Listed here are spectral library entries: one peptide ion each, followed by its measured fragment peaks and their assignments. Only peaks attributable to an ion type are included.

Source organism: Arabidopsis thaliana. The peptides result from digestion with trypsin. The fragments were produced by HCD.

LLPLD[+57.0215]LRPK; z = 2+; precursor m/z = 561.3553
112.087	4	R-NH3 immonium
129.102	28	y1-H2O
130.086	8	y1-NH3
147.113	9	y1
183.149	94	int LP-CO
199.180	84	a2
211.144	25	int LP
226.155	5	y2-H2O
227.175	13	b2
244.165	13	y2
258.145	4	int LD[+57.0215]-CO
286.139	20	int LD[+57.0215]
383.193	22	int PLD[+57.0215]
399.746	13	y6^2
439.266	5	y7-H2O^2
442.243	6	int D[+57.0215]LR
448.270	60	y7^2
496.276	6	int LPLD[+57.0215]
504.813	6	y8^2
513.352	29	y4
555.327	6	int LD[+57.0215]LR
652.379	16	int PLD[+57.0215]LR
668.374	13	y5-NH3
685.398	100	y5
798.482	73	y6
878.508	7	y7-NH3
895.538	78	y7
Reliability: probable